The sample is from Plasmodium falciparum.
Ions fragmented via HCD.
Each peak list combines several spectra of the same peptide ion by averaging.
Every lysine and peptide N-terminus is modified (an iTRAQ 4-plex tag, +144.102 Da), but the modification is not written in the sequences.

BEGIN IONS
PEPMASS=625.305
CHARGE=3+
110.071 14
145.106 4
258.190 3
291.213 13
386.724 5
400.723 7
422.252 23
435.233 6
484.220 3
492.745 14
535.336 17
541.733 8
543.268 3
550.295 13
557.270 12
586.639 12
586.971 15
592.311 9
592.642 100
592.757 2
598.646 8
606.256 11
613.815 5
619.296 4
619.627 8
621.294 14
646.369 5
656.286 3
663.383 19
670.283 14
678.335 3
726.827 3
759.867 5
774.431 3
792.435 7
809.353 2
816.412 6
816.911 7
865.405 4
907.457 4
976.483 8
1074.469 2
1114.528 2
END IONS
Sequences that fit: {"IYELHS[Phospho]DEQLMK": "confident, 99%"}
Mods: phosphorylation on S6
Formula: C74[13C]6H129N18[15N]2O27PS
Theoretical neutral mass: 1872.8936 Da
Explained intensity: 82%
Cleavages seen: 10 of 11
Order not fixed by the main ion series: Y2-E3
What each peak is: imm H at 110.071 | cleaved tag at 145.106 | b1 at 258.190 | y1 at 291.213 | b5++ at 400.723 | y2 at 422.252 | b6-H3PO4++ at 435.233 | b6++ at 484.220 | b7-H3PO4++ at 492.745 | y3 at 535.336 | b7++ at 541.733 | b3 at 550.295 | b8-H3PO4++ at 557.270 | precursor-H3PO4+++ at 592.642 | b8++ at 606.256 | y9-H3PO4++ at 613.815 | precursor-H2O+++ at 619.296 | precursor-NH3+++ at 619.627 | b9-H3PO4++ at 621.294 | y4-NH3 at 646.369 | b4 at 663.383 | b9++ at 670.283 | y10-H3PO4++ at 678.335 | b10++ at 726.827 | y11-H3PO4++ at 759.867 | y5-H2O at 774.431 | y5 at 792.435 | y6 at 907.457 | y7-H3PO4 at 976.483 | y7 at 1074.469